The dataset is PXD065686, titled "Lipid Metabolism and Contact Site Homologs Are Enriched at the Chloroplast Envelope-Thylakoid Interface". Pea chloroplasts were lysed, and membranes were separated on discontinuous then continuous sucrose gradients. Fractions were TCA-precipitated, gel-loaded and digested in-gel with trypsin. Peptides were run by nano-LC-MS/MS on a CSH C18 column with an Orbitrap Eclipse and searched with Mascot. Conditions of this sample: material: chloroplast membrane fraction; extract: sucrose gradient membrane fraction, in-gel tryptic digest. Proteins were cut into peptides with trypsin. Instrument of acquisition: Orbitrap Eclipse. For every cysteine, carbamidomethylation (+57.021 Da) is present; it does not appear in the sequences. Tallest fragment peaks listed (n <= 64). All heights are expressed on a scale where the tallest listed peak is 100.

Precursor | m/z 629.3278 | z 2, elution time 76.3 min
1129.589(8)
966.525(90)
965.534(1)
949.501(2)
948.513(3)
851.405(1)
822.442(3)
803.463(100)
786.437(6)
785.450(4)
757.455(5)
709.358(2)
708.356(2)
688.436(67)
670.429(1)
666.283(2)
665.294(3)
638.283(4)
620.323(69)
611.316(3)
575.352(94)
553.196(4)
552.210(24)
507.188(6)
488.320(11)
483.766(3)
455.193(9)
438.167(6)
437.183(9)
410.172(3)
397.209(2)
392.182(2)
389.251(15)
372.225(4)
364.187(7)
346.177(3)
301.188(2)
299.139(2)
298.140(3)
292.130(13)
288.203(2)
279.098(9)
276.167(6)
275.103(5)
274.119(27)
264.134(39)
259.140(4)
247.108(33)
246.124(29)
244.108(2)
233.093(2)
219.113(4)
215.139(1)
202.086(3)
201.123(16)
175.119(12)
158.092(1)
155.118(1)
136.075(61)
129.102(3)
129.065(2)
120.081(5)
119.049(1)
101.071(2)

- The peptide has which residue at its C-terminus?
  R, arginine.

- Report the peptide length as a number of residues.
  The peptide has 10 residues.

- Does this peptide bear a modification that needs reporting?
  Yes, this peptide carries deamidation on N4.

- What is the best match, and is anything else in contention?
  QYYN[+0.9840]ISVLTR (0.99)

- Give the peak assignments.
  175.12,y1 +R
276.17,y2 +T
389.25,y3 +L
488.32,y4 +V
575.35,y5 +S
688.44,y6 +I
803.46,y7 +N[+0.9840]
966.53,y8 +Y
483.77,y8²⁺
1129.59,y9 +Y
292.13,b2 +QY
455.19,b3 +Y
158.09,y1-NH3
259.14,y2-NH3
372.23,y3-NH3
670.43,y6-H2O
785.45,y7-H2O
786.44,y7-NH3
948.51,y8-H2O
949.50,y8-NH3
274.12,b2-H2O
275.10,b2-NH3
437.18,b3-H2O
438.17,b3-NH3
552.21,b4-H2O
553.20,b4-NH3
665.29,b5-H2O
666.28,b5-NH3
101.07,a1
264.13,a2
620.32,parent-H2O²⁺
201.12,internal IS
215.14,internal LT
279.10,internal YN[+0.9840]
392.18,internal YN[+0.9840]I
136.08,imm. Y

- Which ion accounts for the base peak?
  Peak m/z 803.463 -> y7: the last 7 residues (NISVLTR), charge 1+.

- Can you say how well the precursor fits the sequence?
  The calculated m/z equals 629.3273; accordingly, the error equals +0.8 ppm.

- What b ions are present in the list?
  b2 and b3.